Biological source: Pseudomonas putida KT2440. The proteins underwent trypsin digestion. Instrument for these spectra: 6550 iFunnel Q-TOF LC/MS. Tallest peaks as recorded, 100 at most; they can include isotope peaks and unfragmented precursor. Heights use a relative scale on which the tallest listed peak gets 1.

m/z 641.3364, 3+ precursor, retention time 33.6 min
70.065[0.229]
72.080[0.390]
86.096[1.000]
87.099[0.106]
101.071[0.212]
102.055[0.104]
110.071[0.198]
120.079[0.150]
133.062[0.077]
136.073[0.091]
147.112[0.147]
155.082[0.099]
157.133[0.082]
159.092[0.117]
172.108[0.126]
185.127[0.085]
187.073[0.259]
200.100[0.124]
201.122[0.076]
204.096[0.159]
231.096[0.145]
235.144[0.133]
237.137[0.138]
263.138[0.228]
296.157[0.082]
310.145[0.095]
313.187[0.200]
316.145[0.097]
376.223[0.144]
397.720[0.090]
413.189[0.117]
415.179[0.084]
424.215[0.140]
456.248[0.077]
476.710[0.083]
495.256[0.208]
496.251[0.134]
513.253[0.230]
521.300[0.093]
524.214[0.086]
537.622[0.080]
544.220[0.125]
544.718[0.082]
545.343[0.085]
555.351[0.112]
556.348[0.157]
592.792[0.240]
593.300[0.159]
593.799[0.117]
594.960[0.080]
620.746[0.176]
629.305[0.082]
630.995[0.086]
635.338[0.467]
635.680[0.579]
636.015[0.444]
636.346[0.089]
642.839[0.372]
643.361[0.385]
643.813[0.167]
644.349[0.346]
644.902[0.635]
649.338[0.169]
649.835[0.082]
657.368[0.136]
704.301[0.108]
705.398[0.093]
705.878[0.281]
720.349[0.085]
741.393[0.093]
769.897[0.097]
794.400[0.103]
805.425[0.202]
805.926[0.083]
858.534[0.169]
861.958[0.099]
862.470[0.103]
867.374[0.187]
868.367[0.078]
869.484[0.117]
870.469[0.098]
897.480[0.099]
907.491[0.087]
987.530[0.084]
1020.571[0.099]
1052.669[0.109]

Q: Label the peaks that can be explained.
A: 70.065 P immonium; 72.080 V immonium; 86.096 L/I immonium; 87.099 L/I immonium 13C; 101.071 a1; 110.071 H immonium; 120.079 F immonium; 157.133 int AI-CO; 172.108 a2; 185.127 int AI; 187.073 int AD; 200.100 b2; 201.122 int VT; 296.157 b3-NH3; 313.187 b3; 397.720 y8++; 424.215 b4-NH3; 495.256 b5-NH3; 592.792 y12++; 635.338 precursor-H2O+++; 649.338 y13++; 649.835 y13++ 13C; 657.368 y7; 705.878 y14++; 741.393 y15++; 805.425 y16++; 805.926 y16++ 13C; 861.958 y17++; 897.480 y18++

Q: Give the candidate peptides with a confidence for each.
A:
1. QAIQALLFGADHPAVTGGR	high, 90%

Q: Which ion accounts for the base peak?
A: The ion L/I immonium accounts for m/z 86.096: the immonium ion of leucine or isoleucine.

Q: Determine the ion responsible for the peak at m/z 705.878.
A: Peak at m/z 705.878, assigned y14++: the last 14 residues (LLFGADHPAVTGGR), charge 2+.